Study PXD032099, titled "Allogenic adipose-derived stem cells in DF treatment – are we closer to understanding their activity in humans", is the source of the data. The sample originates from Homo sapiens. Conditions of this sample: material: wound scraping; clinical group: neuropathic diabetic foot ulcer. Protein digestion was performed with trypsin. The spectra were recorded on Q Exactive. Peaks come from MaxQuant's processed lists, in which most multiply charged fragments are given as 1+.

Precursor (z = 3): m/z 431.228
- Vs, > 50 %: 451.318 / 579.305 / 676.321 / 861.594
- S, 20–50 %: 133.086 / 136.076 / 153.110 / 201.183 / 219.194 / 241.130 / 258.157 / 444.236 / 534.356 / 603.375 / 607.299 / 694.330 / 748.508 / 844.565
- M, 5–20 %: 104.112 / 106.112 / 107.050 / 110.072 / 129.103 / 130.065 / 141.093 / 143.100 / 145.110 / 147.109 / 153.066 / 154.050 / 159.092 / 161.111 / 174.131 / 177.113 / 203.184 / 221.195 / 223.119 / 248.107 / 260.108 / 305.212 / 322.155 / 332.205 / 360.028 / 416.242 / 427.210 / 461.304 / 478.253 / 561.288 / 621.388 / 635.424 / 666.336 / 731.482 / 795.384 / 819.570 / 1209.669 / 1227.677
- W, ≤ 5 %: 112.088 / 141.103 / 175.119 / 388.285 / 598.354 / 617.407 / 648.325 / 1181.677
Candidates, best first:
* TRWYSM[Oxidation]K[iTRAQ8plex], probability 99%
Calculated monoisotopic mass: 1290.6697 Da; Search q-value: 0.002; Protein: Fibrinogen gamma chain (FGG, P02679); Location: 400-406; Observed mass: 1290.662 Da; Order taken from the database: T1-R2
Assigned peaks: imm. R-NH3 at 112.088, imm. Y at 136.076, imm. W at 159.092, b2-NH3+ at 241.130, b2+ at 258.157, whole tag at 305.212, a3+ at 416.242, b3-NH3+ at 427.210, b3+ at 444.236, y1+ at 451.318, y2-CH4SO+ at 534.356, a4+ at 579.305, y2+ at 598.354, b4+ at 607.299, y3-CH4SO+ at 621.388, a5+ at 666.336, b5-H2O+ at 676.321, b5+ at 694.330